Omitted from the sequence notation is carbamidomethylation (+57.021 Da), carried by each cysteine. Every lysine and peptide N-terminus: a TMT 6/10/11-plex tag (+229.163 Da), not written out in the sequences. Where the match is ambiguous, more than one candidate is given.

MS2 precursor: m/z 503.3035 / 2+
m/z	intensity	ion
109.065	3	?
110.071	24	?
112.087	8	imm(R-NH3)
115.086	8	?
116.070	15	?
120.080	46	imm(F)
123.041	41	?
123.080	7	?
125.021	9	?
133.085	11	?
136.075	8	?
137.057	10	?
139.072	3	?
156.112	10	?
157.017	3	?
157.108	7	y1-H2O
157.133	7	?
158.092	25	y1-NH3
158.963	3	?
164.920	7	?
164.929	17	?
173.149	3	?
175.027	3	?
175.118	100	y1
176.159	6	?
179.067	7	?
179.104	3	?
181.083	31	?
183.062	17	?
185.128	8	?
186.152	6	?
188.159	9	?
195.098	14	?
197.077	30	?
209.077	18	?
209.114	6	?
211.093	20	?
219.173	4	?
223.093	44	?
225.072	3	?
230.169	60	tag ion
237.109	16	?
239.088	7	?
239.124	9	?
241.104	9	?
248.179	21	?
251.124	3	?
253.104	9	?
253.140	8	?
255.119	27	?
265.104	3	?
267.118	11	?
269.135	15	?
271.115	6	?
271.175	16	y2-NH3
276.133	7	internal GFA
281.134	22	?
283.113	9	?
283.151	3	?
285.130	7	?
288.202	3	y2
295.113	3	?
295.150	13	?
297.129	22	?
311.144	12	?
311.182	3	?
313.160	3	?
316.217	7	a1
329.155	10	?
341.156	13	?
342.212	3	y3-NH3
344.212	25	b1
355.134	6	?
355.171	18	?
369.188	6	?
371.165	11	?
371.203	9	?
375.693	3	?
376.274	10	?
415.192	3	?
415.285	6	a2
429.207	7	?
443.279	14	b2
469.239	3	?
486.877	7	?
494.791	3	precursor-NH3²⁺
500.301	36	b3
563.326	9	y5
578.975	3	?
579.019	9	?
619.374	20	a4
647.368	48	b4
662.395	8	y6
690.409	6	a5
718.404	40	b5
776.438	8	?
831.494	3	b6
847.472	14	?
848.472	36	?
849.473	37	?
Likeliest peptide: NVGFALR (99%)
Modified residues: only the fixed ones | Error: -4.5 ppm | Explained intensity: 36% | Backbone bonds with an ion: 6 of 6 | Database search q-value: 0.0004 | Residues whose order the peaks leave open: none

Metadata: Sampled organism(s): Mus musculus. Experimental condition: material: CD4+ T cell blasts; extract: streptavidin affinity purification; mixed: p110δ-AviTag vs control pull-down, unstimulated vs TCR-stimulated. Digestion was done with trypsin. Instrument: Q Exactive Plus; fragmentation: HCD.